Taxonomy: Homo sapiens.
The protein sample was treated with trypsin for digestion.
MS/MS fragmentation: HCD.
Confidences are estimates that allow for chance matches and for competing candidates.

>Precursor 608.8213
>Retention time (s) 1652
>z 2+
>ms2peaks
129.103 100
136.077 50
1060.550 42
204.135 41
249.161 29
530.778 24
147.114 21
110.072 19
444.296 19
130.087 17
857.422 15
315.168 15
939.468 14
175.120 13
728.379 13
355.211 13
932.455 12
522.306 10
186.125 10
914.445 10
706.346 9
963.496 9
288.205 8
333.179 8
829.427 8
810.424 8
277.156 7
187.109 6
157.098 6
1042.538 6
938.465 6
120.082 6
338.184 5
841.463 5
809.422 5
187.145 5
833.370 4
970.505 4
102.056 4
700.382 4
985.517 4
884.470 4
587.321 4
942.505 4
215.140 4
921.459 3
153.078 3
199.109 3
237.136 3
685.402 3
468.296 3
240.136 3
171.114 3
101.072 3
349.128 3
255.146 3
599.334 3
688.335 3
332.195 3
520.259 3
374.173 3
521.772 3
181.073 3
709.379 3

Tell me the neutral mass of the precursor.
Result 1215.628 Da; calc: (m/z − 1.00728) × 2.

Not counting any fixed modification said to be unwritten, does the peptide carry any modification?
Yes, the peptide is modified: carbamylation on the N-terminus.

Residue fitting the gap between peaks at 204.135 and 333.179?
The spacing of 129.044 matches glutamate (E), whose residue mass is 129.043.

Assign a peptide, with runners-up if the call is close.
[+43.0058]-IPTRPFEEGK
Estimated confidence: 99%

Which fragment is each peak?
102.056 E immonium
120.082 F immonium
129.103 a1
130.087 y1-NH3
147.114 y1
157.098 b1
171.114 int. PT-CO
186.125 y2-H2O
187.109 y2-NH3
199.109 int. PT
204.135 y2
315.168 y3-H2O
333.179 y3
355.211 int. PTR
374.173 int. PFE
521.772 y9-H2O 2+
530.778 y9 2+
599.334 int. PTRPF
688.335 y6-H2O
706.346 y6
728.379 int. PTRPFE
884.470 b7
963.496 y8
1042.538 y9-H2O
1060.550 y9